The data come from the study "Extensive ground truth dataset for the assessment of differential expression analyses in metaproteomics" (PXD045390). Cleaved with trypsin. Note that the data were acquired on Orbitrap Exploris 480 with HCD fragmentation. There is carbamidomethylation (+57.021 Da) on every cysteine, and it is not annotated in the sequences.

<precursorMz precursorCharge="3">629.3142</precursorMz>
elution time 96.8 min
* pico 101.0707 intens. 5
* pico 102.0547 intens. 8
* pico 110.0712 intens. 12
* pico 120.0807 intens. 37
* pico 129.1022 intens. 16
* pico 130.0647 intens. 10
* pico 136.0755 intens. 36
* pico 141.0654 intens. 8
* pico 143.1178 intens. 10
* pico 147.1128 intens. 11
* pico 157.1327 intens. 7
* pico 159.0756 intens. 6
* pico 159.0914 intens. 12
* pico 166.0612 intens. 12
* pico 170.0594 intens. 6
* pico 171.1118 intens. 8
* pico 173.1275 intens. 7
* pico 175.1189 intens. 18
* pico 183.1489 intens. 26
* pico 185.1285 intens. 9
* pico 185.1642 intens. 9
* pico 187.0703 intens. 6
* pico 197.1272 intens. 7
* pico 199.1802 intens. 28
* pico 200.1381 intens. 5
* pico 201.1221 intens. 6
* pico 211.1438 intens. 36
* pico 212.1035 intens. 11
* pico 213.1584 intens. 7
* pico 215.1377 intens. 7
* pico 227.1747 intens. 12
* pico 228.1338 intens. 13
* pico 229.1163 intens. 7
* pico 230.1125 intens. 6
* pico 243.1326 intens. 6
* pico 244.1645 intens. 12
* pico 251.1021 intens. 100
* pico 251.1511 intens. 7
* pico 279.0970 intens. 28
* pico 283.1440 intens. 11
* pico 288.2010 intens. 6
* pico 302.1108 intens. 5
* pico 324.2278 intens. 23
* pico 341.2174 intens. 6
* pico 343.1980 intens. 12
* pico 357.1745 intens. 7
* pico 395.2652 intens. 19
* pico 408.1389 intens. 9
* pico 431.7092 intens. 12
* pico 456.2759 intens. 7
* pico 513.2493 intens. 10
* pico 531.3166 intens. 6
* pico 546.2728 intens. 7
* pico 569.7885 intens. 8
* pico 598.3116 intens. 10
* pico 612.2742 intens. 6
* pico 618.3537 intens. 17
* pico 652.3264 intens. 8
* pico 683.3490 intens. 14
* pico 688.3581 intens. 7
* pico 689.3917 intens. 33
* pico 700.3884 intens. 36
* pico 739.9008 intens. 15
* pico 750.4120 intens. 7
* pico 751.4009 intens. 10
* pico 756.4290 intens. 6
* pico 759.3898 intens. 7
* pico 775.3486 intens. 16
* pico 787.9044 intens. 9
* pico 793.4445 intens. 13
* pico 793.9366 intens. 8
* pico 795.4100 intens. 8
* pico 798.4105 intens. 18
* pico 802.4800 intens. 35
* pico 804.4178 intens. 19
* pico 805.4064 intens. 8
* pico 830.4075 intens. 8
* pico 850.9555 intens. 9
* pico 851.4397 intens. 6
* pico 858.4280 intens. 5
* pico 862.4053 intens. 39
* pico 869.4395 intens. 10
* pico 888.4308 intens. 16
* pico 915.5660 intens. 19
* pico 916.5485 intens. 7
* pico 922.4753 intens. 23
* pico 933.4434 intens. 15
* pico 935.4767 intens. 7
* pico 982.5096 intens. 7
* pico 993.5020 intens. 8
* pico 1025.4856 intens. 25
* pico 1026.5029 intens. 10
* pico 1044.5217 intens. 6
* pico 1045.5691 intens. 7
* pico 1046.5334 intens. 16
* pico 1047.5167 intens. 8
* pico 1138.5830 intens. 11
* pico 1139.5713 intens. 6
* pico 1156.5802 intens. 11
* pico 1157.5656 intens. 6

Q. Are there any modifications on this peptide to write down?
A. No modification to report.

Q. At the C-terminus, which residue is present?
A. Arginine, symbol R.

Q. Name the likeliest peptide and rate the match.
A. DYELNILHINDFHSR (firm, 99%)

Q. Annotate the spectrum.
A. 175.1189 -> y1 +R; 546.2728 -> y4 +FHS; 775.3486 -> y6 +ND; 888.4308 -> y7 +I; 1025.4856 -> y8 +H; 513.2493 -> y8++; 1138.5830 -> y9 +L; 569.7885 -> y9++; 683.3490 -> y11++ +NI; 739.9008 -> y12++ +L; 804.4178 -> y13++ +E; 279.0970 -> b2 +DY; 408.1389 -> b3 +E; 795.4100 -> y13-H2O++; 251.1021 -> a2; 341.2174 -> internal LNI; 357.1745 -> internal ELN; 102.0547 -> imm(E); 110.0712 -> imm(H); 120.0807 -> imm(F); 136.0755 -> imm(Y)

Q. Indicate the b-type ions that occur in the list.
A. b2 and b3.